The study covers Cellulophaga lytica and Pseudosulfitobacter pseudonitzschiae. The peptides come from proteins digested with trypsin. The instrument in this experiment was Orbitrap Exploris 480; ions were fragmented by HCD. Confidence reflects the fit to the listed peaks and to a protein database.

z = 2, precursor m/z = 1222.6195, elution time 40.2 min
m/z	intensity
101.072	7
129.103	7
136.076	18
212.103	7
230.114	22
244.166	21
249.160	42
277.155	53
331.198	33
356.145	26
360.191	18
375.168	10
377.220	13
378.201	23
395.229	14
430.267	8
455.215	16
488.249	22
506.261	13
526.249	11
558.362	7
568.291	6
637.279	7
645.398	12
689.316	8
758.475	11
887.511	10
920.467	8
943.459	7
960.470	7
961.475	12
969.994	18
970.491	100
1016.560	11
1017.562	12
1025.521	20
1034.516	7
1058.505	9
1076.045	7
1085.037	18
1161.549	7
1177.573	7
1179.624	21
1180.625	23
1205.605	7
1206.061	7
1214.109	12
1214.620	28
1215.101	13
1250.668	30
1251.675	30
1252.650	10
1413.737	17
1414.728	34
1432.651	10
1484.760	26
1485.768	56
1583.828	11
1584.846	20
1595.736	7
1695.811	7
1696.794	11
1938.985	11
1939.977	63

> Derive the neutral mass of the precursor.
2443.224 Da, the result of (m/z minus 1.00728) times 2.

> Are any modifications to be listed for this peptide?
No, none to report.

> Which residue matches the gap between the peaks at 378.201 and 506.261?
The peaks are 128.060 apart, matching glutamine (Q) with residue mass 128.059.

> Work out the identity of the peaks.
244.166 = y2 | 331.198 = y3 | 430.267 = y4 | 558.362 = y5 | 645.398 = y6 | 758.475 = y7 | 887.511 = y8 | 1016.560 = y9 | 1179.624 = y10 | 1250.668 = y11 | 1413.737 = y12 | 1484.760 = y13 | 1583.828 = y14 | 1938.985 = y17 | 969.994 = y17^2 | 277.155 = b2 | 378.201 = b3 | 506.261 = b4 | 960.470 = b8 | 129.103 = y1-H2O | 961.475 = y17-NH3^2 | 1025.521 = y18-NH3^2 | 1076.045 = y19-NH3^2 | 360.191 = b3-H2O | 488.249 = b4-H2O | 943.459 = b8-NH3 | 249.160 = a2 | 1214.109 = p-NH3^2 | 212.103 = internal TQ-H2O | 230.114 = internal TQ | 356.145 = internal PEE | 455.215 = internal PEEV | 526.249 = internal PEEVA | 689.316 = internal PEEVAY | 101.072 = immonium Q | 136.076 = immonium Y | 1017.562 = y9+i | 1180.625 = y10+i | 1214.620 = p-NH3^2+i | 1251.675 = y11+i

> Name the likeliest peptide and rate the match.
1) LYTQPEEVAYAYEELSKVSPK - near certain, 99%

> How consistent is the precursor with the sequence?
The error is +3.5 ppm, given a calculated m/z of 1222.6152.